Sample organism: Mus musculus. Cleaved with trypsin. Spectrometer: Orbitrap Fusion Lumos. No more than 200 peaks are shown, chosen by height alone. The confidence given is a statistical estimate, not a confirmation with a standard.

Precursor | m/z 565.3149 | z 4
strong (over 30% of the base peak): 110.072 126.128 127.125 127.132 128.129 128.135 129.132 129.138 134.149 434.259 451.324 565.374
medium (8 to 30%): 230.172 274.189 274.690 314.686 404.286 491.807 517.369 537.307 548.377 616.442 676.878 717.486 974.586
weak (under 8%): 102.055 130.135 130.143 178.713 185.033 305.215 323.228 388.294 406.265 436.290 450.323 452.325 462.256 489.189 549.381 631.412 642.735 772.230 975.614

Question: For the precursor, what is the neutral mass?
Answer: In daltons, 2257.230, from (m/z − 1.00728) × 4.

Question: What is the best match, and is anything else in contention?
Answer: [+304.2071]-VLVTHQTGPDEDNPK[+304.2071] [very high, 99%]

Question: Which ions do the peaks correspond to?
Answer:
126.128	reporter ion
129.138	reporter ion
127.125	reporter ion
128.135	reporter ion
128.129	reporter ion
129.132	reporter ion
134.149	reporter ion
127.132	reporter ion
451.324	y1
110.072	imm H
548.377	y2
274.690	y2^2
717.486	b4
517.369	b2
616.442	b3
404.286	b1
676.878	b10^2
491.807	b6^2
305.215	whole tag
130.143	reporter ion
130.135	reporter ion
102.055	imm E
452.325	y1+i
549.381	y2+i

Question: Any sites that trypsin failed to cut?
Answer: Missed cleavages: none.

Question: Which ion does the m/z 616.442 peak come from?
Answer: The signal at m/z 616.442 is annotated b3: the first 3 residues (VLV), charge 1+.

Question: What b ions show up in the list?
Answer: b1, b2, b3, b4, b6 and b10.

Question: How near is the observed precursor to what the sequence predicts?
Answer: Theoretical m/z = 565.3123, thus error = +4.7 ppm.